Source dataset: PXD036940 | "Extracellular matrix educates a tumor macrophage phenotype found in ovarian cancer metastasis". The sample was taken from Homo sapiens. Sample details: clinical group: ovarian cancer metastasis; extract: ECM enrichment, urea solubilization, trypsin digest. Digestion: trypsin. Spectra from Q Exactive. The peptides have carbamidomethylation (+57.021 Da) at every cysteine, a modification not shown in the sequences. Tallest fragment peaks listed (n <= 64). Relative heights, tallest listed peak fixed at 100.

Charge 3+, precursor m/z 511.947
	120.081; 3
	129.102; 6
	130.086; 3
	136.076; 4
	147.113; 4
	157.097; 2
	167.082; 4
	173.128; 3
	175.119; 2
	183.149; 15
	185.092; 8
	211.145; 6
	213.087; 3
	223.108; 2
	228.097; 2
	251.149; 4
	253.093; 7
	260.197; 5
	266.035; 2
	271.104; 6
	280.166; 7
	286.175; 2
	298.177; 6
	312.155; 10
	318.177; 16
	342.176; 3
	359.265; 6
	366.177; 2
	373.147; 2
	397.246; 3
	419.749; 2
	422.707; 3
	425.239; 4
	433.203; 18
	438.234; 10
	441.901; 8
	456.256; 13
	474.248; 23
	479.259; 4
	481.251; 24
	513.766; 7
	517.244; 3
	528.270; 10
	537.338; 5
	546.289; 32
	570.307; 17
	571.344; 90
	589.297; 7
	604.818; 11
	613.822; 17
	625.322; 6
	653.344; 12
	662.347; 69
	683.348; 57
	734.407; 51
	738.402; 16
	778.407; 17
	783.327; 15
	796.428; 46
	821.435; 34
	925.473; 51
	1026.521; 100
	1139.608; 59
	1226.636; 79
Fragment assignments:
| m/z | ion |
|---|---|
| 147.113 | y1 +K |
| 318.177 | y3 +GN |
| 433.203 | y4 +D |
| 546.289 | y5 +L |
| 683.348 | y6 +H |
| 342.176 | y6++ |
| 796.428 | y7 +L |
| 925.473 | y8 +E |
| 1026.521 | y9 +T |
| 513.766 | y9++ |
| 1139.608 | y10 +L |
| 570.307 | y10++ |
| 1226.636 | y11 +S |
| 613.822 | y11++ |
| 662.347 | y12++ +P |
| 441.901 | y12+++ |
| 211.145 | b2 +LP |
| 738.402 | b7 |
| 129.102 | y1-H2O |
| 130.086 | y1-NH3 |
| 528.270 | y5-H2O |
| 604.818 | y11-H2O++ |
| 653.344 | y12-H2O++ |
| 183.149 | a2 |
| 157.097 | int. PS-CO |
| 167.082 | int. PS-H2O |
| 185.092 | int. PS |
| 251.149 | int. LH |
| 280.166 | int. PSL-H2O |
| 298.177 | int. PSL |
| 366.177 | int. HLD |
| 479.259 | int. LHLD |
| 625.322 | int. PPSLTE |
Putative peptide: LPPSLTELHLDGNK
Confidence: very high
Intensity explained: 66%; Source protein: Decorin (DCN, P07585); Protein positions: 219-232; Organism: Homo sapiens; Observed mass: 1532.819 Da; Specificity: one end was not made by the enzyme